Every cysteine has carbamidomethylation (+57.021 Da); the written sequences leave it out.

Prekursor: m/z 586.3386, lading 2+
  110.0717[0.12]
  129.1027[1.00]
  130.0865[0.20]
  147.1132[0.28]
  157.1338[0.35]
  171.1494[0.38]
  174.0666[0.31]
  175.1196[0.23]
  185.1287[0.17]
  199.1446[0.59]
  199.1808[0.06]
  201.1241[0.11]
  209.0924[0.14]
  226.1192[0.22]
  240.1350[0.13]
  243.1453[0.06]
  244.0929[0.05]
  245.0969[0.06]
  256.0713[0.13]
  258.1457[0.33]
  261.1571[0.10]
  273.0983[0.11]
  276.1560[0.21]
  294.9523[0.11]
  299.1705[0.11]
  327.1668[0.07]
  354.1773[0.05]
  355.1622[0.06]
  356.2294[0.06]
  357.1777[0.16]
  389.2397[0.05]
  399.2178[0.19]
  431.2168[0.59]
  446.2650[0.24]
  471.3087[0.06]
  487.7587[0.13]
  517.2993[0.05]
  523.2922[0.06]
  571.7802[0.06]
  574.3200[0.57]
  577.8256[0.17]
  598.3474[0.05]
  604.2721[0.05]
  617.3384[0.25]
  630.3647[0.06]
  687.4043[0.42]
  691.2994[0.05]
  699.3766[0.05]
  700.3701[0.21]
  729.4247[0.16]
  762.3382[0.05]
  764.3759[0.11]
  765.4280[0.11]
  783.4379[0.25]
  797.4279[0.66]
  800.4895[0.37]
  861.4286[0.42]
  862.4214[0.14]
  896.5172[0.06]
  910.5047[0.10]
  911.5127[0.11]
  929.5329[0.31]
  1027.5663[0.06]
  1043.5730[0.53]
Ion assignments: 129.1027 y1-H2O, 574.3200 y6, 1043.5730 y10, 687.4043 y7, 800.4895 y8, 258.1457 y2-H2O, 929.5329 y9, 147.1132 y1, 783.4379 b8, 446.2650 y4, 226.1192 b2-NH3, 276.1560 y2, 130.0865 y1-NH3, 577.8256 precursor-NH3^2, 357.1777 int NEL, 765.4280 b8-H2O, 911.5127 y9-H2O, 299.1705 int LGAG, 896.5172 b9, 243.1453 b2, 355.1622 b3-NH3, 517.2993 y5, 354.1773 b3-H2O, 389.2397 y3
Hits:
1. KNELLGAGIEK, probability 0.99
Modifications: none | Precursor error: +1.5 ppm | Matched intensity: 47% | Bonds covered: 10 of 10 | Protein: Fizzy-related protein homolog (FZR1, Q9UM11) | Protein positions: 96-106 | Measured neutral mass: 1170.663 Da

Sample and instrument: Sample from Homo sapiens. Fragmentation used: HCD.